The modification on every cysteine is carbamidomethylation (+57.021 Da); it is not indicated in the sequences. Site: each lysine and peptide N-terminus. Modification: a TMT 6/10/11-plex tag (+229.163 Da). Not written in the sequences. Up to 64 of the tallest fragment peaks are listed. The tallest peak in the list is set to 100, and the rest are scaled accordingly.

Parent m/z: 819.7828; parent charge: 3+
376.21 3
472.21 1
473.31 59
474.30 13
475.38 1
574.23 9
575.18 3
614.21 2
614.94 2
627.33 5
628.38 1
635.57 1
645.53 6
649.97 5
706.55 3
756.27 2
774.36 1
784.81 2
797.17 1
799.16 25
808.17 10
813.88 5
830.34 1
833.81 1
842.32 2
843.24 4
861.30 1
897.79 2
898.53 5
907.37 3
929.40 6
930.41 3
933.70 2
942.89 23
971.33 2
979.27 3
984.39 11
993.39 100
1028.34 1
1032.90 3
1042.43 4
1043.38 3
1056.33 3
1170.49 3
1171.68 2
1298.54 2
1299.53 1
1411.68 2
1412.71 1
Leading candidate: NSEAQAVIQGALNASEATPK
Confidence: very high, 99%
PTMs: only the fixed ones
Theoretical neutral mass: 2456.3277 Da
Error: -0.4 ppm
Share of listed intensity explained: 84%
Bonds covered: 11 of 19
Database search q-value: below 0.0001
Source protein: Neuron navigator 1 (Nav1, Q8CH77)
Taxon: Mus musculus
Precursor neutral mass: 2456.327 Da
Residues the ladder does not order: N1-V7, G10-A11, N13-A14
Annotation: y1 = 376.21 | y2 = 473.31 | y2 13C = 474.30 | y3 = 574.23 | y3 13C = 575.18 | y4-H2O = 627.33 | y4-H2O 13C = 628.38 | y4 = 645.53 | b11++ = 649.97 | b12++ = 706.55 | b14++ = 799.16 | p-H2O+++ = 813.88 | b15++ = 842.32 | b7 = 929.40 | b7 13C = 930.41 | b17++ = 942.89 | b18-H2O++ or b18-NH3++ = 984.39 | b18++ = 993.39 | b8 = 1042.43 | b8 13C = 1043.38 | b9 = 1170.49 | b9 13C = 1171.68 | b12 = 1411.68 | b12 13C = 1412.71

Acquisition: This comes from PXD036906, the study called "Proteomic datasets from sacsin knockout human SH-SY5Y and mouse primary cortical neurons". Taxonomy: Mus musculus. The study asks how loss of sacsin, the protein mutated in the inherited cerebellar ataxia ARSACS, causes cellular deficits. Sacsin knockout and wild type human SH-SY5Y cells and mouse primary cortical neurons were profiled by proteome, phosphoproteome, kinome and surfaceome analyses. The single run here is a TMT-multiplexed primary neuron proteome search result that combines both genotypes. Cleavage enzyme: trypsin. The fragments were produced by CID. Expect fragment mass errors of up to 0.5 m/z.